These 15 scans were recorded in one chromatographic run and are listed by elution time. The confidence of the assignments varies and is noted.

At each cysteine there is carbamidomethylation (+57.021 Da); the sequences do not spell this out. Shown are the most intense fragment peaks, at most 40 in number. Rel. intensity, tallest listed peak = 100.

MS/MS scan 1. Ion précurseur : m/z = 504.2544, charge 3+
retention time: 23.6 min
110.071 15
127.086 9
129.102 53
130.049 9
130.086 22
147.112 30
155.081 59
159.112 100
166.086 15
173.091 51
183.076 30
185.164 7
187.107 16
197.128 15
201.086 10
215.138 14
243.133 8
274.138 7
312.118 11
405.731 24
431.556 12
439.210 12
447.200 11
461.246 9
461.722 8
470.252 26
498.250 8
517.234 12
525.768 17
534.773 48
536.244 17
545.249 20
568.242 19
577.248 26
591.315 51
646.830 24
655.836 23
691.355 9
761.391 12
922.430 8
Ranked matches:
1. EAELEEHREQIK, probability 99%
Labelled peaks:
110.071 Imm-H
129.102 y1-H2O
130.086 y1-NH3
147.112 y1
173.091 a2
183.076 b2-H2O
201.086 b2
215.138 internal EL-CO
243.133 internal EL
312.118 b3-H2O
405.731 y6^2
461.246 y7-H2O^2
470.252 y7^2
498.250 precursor-H2O^3
525.768 y8-H2O^2
534.773 y8^2
591.315 y9^2
646.830 y10-H2O^2
655.836 y10^2
691.355 y11^2

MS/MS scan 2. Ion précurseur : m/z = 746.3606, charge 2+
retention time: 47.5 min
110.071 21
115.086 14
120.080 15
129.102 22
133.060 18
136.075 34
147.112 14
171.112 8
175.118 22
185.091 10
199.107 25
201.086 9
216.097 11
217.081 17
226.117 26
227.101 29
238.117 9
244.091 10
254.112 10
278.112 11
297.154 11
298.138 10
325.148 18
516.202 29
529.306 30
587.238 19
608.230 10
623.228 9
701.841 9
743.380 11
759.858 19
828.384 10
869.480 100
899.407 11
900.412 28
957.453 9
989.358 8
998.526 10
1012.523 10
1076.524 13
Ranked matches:
1. TDYNEPGSVPSAVR, probability 90%
Labelled peaks:
136.075 Imm-Y
175.118 y1
217.081 b2
529.306 y5
623.228 b5
869.480 y9
998.526 y10

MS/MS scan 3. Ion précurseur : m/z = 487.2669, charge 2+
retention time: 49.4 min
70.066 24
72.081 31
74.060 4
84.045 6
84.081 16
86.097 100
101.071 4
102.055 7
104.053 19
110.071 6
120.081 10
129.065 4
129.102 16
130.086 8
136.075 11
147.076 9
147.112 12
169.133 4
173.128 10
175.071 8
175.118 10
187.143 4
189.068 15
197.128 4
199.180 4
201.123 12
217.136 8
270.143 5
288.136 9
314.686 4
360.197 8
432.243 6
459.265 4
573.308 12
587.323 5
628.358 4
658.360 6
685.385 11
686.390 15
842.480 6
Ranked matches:
1. MGVLNVGQR, probability 99%
Labelled peaks:
72.081 Imm-V
84.045 Imm-Q-NH3
86.097 Imm-L/I
101.071 Imm-Q
104.053 Imm-M
175.118 y1
189.068 b2
288.136 b3
360.197 y3
459.265 y4
573.308 y5
686.390 y6
842.480 y8

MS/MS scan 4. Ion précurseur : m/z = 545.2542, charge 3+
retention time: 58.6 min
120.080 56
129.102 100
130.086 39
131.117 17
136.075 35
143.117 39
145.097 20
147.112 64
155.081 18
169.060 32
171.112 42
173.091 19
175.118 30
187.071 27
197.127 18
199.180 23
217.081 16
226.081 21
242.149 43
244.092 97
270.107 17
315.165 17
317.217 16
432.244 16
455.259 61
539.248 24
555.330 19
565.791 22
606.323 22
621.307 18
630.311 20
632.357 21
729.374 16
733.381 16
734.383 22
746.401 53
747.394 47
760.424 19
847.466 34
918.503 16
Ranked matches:
1. QDMEDEIQRINDK, probability 90%
Labelled peaks:
129.102 y1-H2O
130.086 y1-NH3
147.112 y1
226.081 b2-H2O
244.092 b2
539.248 precursor-H2O^3
565.791 y9^2
621.307 y10-H2O^2
630.311 y10^2

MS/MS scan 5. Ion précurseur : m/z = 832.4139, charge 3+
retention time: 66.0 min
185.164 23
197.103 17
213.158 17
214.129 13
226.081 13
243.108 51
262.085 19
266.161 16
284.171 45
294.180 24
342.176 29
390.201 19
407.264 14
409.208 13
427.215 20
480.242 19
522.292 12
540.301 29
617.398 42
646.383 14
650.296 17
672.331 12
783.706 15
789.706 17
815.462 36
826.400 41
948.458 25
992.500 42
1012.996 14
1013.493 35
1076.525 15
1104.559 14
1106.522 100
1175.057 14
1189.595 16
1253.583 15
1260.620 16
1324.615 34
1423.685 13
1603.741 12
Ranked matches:
1. GRPVTMHIPDEQRESYSIDHK, probability 90%
Labelled peaks:
197.103 b2-NH3
214.129 b2
266.161 y2-H2O
284.171 y2
390.201 b7^2
672.331 b12-H2O^2
826.400 precursor-H2O^3
1104.559 b10
1106.522 b19^2
1175.057 b20^2
1603.741 y13

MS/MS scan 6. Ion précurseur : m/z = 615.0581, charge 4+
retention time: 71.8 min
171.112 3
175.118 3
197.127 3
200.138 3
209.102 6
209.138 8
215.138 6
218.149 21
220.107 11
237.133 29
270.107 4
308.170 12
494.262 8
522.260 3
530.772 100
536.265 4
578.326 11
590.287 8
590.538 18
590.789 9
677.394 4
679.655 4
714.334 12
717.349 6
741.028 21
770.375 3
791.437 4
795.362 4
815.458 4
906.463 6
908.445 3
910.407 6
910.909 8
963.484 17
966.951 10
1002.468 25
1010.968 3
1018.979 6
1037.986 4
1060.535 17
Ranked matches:
1. VHAISESNRFEAEIRQEQDAK, probability 90%
Labelled peaks:
200.138 y2-H2O
209.138 a2
218.149 y2
237.133 b2
308.170 b3
494.262 y8^2
590.287 y20^4
590.538 y20^4 isotope
590.789 y20^4 2nd isotope
679.655 y17^3
717.349 y18^3
741.028 y19^3
966.951 y16-NH3^2
1018.979 y17^2

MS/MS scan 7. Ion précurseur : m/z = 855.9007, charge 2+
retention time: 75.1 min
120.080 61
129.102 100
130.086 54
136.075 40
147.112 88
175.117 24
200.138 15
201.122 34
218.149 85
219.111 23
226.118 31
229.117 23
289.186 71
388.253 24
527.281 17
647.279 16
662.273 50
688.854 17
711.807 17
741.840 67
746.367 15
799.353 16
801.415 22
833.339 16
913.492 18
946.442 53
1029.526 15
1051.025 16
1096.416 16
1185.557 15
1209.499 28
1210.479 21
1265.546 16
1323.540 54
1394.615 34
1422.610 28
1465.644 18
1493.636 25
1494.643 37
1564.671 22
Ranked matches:
1. IDMNMRDEGFNVAAK, probability 99%
Labelled peaks:
120.080 Imm-F
129.102 y1-H2O
130.086 y1-NH3
147.112 y1
200.138 y2-H2O
201.122 a2
218.149 y2
229.117 b2
289.186 y3
388.253 y4
662.273 b11^2
711.807 b12^2
741.840 y13^2
799.353 y14^2
1209.499 b10
1323.540 b11
1394.615 a12
1422.610 b12
1465.644 y13-NH3
1493.636 b13
1494.643 b13 isotope
1564.671 b14

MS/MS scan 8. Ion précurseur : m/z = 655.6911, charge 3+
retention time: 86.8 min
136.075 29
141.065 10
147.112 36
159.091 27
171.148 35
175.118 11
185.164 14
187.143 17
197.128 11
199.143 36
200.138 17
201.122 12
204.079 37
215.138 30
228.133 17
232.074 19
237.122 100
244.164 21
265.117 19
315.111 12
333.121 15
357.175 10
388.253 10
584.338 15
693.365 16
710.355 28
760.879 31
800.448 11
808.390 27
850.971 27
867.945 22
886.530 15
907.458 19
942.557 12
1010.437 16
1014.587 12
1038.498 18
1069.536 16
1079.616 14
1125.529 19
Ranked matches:
1. TYTAQAIHHAVIAEQLAK, probability 90%
Labelled peaks:
136.075 Imm-Y
147.112 y1
200.138 y2-H2O
201.122 y2-NH3
237.122 a2
265.117 b2
800.448 y15^2
850.971 y16^2
942.557 y9
1079.616 y10

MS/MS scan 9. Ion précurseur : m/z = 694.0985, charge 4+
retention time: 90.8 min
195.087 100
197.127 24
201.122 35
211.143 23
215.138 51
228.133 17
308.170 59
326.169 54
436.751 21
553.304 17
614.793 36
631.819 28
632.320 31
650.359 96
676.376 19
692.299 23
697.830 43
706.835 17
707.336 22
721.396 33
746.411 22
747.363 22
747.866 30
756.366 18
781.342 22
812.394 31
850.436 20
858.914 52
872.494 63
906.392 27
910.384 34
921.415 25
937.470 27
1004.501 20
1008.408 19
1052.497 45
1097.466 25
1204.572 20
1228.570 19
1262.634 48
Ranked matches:
1. GHLPDRYQFNPSVPLDSEAPSYRK, probability 90%
Labelled peaks:
195.087 b2
197.127 internal VP
211.143 internal LP
308.170 b3
326.169 internal LPD
553.304 y4
614.793 b10^2
631.819 y11^2
632.320 y11^2 isotope
650.359 y5
697.830 b12-H2O^2
706.835 b12^2
707.336 b12^2 isotope
721.396 y6
747.363 b13-H2O^2
747.866 b13-H2O^2 isotope
756.366 b13^2
850.436 y7
937.470 y8
1052.497 y9
1228.570 b10
1262.634 y11

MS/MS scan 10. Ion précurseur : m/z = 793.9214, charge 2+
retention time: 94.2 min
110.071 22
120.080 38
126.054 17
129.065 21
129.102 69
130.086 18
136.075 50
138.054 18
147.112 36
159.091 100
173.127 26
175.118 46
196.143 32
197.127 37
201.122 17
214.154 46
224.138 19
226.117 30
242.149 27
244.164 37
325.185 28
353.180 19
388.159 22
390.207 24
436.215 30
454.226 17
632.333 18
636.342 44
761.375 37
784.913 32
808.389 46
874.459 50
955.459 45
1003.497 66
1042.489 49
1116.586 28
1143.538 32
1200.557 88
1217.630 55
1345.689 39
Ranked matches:
1. QIQTLEIELESQR, probability 99%
Labelled peaks:
175.118 y1
214.154 a2
224.138 b2-H2O
242.149 b2
353.180 b3-NH3
390.207 y3
454.226 b4-NH3
632.333 y5
761.375 y6
784.913 precursor-H2O^2
874.459 y7
1003.497 y8
1116.586 y9
1217.630 y10
1345.689 y11
Probably mixed in: NSWGTSFGDQGYIR/2 at m/z 794.36, with b3 388.159, y5 636.342, y7 808.389, y8 955.459, y9 1042.489, y10 1143.538, y11 1200.557

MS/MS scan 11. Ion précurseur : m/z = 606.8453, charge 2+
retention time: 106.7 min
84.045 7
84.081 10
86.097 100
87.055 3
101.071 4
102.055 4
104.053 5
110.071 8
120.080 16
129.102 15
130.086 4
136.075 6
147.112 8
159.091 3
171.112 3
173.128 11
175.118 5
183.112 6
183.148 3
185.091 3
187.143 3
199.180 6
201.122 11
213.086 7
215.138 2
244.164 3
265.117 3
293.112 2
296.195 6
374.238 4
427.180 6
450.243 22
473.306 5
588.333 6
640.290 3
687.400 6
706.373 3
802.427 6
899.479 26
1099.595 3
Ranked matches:
1. ISLPDVDVNLK, probability 99%
Labelled peaks:
84.081 Imm-K-NH3
86.097 Imm-L/I
87.055 Imm-N
129.102 y1-H2O
130.086 y1-NH3
147.112 y1
173.128 a2
183.112 b2-H2O
185.091 internal PD-CO
201.122 b2
213.086 internal PD
296.195 b3-H2O
374.238 y3
427.180 internal PDVD
450.243 y8^2
473.306 y4
588.333 y5
640.290 internal PDVDVN
687.400 y6
802.427 y7
899.479 y8
1099.595 y10

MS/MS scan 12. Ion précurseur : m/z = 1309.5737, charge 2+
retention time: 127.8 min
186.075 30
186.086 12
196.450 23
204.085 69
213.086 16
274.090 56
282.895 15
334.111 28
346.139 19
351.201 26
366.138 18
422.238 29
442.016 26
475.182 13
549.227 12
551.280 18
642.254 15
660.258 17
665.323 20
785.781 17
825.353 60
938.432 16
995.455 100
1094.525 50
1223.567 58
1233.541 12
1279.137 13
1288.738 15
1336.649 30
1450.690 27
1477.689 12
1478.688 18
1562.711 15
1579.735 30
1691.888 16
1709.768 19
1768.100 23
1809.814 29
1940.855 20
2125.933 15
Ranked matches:
1. ESFEGQMTEENIEVGICNEAGFK, probability 99%
Labelled peaks:
186.086 internal GQ
346.139 b3-H2O
351.201 y3
422.238 y4
475.182 b4-H2O
551.280 y5
660.258 b6-H2O
665.323 y6
825.353 y7
938.432 y8
995.455 y9
1094.525 y10
1223.567 y11
1336.649 y12
1450.690 y13
1562.711 y14-NH3
1579.735 y14
1809.814 y16
1940.855 y17
2125.933 y19

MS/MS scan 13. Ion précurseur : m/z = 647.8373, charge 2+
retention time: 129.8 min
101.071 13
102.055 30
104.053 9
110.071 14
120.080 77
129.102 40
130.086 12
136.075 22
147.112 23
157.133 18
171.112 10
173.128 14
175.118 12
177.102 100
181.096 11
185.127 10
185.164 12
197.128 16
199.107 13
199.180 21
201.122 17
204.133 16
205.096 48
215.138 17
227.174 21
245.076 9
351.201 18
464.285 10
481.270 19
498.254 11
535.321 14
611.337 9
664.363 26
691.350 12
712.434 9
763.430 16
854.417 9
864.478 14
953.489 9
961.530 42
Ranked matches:
1. GFEPTVEALFGK, probability 99%
Labelled peaks:
102.055 Imm-E
120.080 Imm-F
129.102 y1-H2O
130.086 y1-NH3
147.112 y1
157.133 internal AL-CO
171.112 internal PT-CO
173.128 internal TV-CO
177.102 a2
181.096 internal PT-H2O
185.127 internal AL
199.107 internal PT
201.122 internal TV
204.133 y2
205.096 b2
351.201 y3
464.285 y4
481.270 y9^2
498.254 internal PTVEA
535.321 y5
611.337 internal PTVEAL
664.363 y6
763.430 y7
864.478 y8
961.530 y9

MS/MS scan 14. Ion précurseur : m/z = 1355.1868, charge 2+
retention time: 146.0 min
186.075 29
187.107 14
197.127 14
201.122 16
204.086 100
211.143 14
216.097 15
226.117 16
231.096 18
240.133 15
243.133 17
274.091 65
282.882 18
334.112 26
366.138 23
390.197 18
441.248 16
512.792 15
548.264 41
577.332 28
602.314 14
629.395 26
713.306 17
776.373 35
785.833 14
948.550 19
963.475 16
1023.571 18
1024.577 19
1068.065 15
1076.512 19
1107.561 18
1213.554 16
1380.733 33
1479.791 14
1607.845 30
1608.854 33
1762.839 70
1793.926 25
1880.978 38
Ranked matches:
1. ANTNSLEVSWGAVSTADTYLLQLQK, probability 90%
Labelled peaks:
629.395 y5
713.306 b7-NH3
1213.554 b12-NH3
1380.733 y12
1479.791 y13
1607.845 y15
1608.854 y15 isotope
1793.926 y16
1880.978 y17

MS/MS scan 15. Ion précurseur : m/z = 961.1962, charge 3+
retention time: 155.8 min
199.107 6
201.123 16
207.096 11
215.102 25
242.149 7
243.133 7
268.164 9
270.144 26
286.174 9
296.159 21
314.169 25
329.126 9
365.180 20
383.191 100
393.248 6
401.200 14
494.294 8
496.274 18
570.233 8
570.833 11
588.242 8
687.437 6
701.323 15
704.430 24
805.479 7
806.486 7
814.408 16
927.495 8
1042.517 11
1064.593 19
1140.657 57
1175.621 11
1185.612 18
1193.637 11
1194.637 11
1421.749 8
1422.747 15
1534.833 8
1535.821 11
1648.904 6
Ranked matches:
1. DIPNGATVLVGGFGLCGIPENLINSLLK, probability 60%
Labelled peaks:
201.123 a2
570.833 y10^2
687.437 y6
1140.657 y10

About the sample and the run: The sample originates from Sparus aurata. Recorded for this sample: material: skin mucus; treatment: hypoxia. The sample was digested using trypsin. Which instrument? Q Exactive.